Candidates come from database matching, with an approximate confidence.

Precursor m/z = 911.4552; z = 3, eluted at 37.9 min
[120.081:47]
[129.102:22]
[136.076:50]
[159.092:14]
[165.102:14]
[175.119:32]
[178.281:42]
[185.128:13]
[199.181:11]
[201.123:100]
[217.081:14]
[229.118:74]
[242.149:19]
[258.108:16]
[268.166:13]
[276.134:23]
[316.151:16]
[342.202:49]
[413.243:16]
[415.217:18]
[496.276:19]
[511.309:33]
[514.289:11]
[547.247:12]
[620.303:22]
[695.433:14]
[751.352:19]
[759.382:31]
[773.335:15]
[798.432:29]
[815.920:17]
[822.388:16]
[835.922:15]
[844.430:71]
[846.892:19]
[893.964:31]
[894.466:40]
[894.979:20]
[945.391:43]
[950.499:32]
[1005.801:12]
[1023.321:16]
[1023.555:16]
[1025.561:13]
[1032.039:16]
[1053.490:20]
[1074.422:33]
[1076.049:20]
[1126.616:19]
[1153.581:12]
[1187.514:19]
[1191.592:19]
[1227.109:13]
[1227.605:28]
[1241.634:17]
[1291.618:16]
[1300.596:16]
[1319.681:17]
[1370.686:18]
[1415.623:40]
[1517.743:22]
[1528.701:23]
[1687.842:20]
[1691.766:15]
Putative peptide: DILATISEVVYIDLLEGDTEC[Carbamidomethyl]HAR (prob. 99%)
Mods: carbamidomethylation on C21; Calculated monoisotopic mass: 2731.3375 Da; Matched intensity: 39%; Precursor neutral mass: 2731.344 Da
Identified fragments: immonium Y 136.076; y1 175.119; a2 201.123; b2 229.118; internal SEV 316.151; b3 342.202; b4 413.243; internal SEVV 415.217; b5-H2O 496.276; b5 514.289; y6 773.335; y8 945.391; y18^2 1053.490; y9 1074.422; y10 1187.514; y11 1300.596; y12 1415.623; y13 1528.701; y14 1691.766

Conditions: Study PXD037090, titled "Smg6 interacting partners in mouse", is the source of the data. The sample under study is from Mus musculus. Recorded for this sample: material: chromatoid body from testis; genotype: Smg6 germ-cell conditional knockout (Ngn3-Cre); extract: DDX4 immunoprecipitation (chromatoid body isolation). The proteins were cleaved with trypsin. Acquired on LTQ Orbitrap Elite with HCD.